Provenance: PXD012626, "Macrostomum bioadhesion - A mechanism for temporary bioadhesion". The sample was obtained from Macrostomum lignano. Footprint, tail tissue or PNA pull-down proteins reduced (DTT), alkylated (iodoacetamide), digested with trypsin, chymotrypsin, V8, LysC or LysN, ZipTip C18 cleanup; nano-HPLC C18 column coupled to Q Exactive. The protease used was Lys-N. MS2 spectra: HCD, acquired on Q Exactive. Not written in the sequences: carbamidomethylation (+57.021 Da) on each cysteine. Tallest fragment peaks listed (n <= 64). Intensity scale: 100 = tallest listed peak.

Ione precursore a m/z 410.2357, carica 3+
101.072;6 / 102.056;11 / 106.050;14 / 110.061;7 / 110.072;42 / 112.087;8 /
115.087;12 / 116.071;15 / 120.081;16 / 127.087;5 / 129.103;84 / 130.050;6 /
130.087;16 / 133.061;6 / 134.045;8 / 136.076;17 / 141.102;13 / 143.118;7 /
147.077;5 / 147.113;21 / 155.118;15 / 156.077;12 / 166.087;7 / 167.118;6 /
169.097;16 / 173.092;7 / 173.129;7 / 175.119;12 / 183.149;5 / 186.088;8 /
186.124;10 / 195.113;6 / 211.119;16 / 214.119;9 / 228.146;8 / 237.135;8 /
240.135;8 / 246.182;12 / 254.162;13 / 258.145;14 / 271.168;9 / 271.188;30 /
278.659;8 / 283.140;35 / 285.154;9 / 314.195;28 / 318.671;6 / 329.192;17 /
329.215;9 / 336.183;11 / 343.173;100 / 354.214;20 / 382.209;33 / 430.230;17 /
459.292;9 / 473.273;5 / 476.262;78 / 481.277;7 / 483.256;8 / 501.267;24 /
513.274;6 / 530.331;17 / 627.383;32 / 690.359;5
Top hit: KETAATPANVVK (99%)
Mods: none; Mass error: +2.4 ppm; Matched intensity: 38%; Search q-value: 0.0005; Measured neutral mass: 1227.685 Da
Annotation: imm E 102.056, y1-H2O 129.103, y1-NH3 130.087, y1 147.113, y3²⁺ 173.129, b2-H2O 240.135, y2 246.182, b2 258.145, internal PAN 283.140, internal ANV 285.154, y6²⁺ 314.195, internal PANV 382.209, b4 430.230, y4 459.292, a5 473.273, internal PANVV 481.277, b5-H2O 483.256, b5 501.267, y5 530.331, y6 627.383